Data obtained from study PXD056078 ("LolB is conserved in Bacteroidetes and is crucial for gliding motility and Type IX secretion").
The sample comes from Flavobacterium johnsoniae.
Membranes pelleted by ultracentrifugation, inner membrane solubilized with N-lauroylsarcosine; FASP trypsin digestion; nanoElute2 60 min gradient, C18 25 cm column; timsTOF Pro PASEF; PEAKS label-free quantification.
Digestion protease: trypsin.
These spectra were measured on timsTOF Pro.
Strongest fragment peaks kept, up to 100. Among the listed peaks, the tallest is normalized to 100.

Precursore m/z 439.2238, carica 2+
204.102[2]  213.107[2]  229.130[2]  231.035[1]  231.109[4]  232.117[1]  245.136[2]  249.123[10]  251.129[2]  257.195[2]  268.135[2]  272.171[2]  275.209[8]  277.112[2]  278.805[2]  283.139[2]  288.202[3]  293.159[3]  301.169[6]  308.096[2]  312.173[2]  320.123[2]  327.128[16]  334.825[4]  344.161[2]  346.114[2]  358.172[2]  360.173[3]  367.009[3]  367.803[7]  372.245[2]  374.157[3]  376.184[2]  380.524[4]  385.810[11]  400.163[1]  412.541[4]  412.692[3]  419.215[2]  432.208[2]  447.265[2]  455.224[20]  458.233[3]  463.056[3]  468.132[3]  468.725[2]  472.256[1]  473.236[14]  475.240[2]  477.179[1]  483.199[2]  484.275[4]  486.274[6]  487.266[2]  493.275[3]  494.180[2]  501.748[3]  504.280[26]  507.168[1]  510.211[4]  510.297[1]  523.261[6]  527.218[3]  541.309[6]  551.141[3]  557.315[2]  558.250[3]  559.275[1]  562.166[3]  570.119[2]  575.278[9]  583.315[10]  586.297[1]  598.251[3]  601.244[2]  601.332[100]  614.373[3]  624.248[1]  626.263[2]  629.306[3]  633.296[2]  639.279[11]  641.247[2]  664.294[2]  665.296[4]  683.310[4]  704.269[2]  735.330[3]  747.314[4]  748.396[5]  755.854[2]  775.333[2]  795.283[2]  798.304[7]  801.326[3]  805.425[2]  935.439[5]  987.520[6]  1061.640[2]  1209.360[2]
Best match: EFPGGDKK
Estimated probability: 99%
Formula: C39H60N10O13
Error: -1.2 ppm
Matched intensity: 41%
Backbone bonds with an ion: 4 of 7
Identified fragments: 249.12 (a2+) | 275.21 (y2+) | 301.17 (y6++) | 358.17 (int(GGDK)) | 455.22 (int(PGGDK)) | 486.27 (y5-H2O+) | 504.28 (y5+) | 583.32 (y6-H2O+) | 601.33 (y6+) | 748.40 (y7+)